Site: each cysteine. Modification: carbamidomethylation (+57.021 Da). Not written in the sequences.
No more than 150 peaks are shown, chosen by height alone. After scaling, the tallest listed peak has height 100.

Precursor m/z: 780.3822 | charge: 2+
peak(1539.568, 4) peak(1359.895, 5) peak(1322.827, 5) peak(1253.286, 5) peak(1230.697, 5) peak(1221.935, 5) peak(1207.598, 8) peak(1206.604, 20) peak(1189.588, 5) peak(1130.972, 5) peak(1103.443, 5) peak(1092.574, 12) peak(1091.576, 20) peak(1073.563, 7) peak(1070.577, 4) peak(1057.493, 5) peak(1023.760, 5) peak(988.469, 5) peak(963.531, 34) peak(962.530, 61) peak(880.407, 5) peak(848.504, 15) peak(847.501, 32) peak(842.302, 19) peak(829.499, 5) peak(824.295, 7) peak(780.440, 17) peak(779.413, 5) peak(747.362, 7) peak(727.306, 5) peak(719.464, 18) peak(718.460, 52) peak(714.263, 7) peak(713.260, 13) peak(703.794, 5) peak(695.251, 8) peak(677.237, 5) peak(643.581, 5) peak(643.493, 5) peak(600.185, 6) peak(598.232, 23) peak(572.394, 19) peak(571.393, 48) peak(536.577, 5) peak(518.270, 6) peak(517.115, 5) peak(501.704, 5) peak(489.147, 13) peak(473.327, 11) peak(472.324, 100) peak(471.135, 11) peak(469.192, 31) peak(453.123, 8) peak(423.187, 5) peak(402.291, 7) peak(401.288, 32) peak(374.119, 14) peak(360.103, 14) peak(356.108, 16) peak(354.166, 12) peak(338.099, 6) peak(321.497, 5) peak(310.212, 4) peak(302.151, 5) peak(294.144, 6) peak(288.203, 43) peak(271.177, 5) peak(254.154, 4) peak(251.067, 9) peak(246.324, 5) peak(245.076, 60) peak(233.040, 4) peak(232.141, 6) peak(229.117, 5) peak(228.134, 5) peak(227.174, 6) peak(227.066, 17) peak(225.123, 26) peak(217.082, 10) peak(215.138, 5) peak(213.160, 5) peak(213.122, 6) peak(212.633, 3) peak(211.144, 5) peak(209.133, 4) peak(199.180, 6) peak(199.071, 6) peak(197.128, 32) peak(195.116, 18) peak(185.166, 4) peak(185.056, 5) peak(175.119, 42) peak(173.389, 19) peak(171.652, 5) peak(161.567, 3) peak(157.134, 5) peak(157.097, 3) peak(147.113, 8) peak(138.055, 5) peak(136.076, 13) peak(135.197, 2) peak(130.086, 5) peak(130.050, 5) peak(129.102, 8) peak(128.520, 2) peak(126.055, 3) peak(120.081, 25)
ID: (-17.03)-QLEDEDEFVALLR (very strong)
Formula: C69H106N16O25 | Backbone bonds with an ion: 11 of 12 | Neutral mass: 1558.750 Da | Order not shown by the fragments: Q1-L2
What each peak is: {"120.081": "imm. F", "175.119": "y1", "197.128": "a2", "199.180": "internal LL-CO", "217.082": "internal ED-CO", "225.123": "b2", "227.066": "internal ED-H2O", "227.174": "internal LL", "245.076": "internal ED", "271.177": "y2-NH3", "288.203": "y2", "354.166": "b3", "356.108": "internal EDE-H2O", "360.103": "internal DED", "374.119": "internal EDE", "401.288": "y3", "402.291": "y3 iso1", "469.192": "b4", "472.324": "y4", "473.327": "y4 iso1", "489.147": "internal EDED", "571.393": "y5", "572.394": "y5 iso1", "598.232": "b5", "695.251": "b6-H2O", "713.260": "b6", "714.263": "b6 iso1", "718.460": "y6", "719.464": "y6 iso1", "824.295": "b7-H2O", "829.499": "y7-H2O", "842.302": "b7", "847.501": "y7", "848.504": "y7 iso1", "962.530": "y8", "963.531": "y8 iso1", "1073.563": "y9-H2O", "1091.576": "y9", "1092.574": "y9 iso1", "1206.604": "y10", "1207.598": "y10 iso1"}

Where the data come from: Sample details: organism: human gut microbiota; material: fecal microbes (stool). The digesting enzyme was trypsin. Instrument: Orbitrap Fusion (fragmentation by HCD).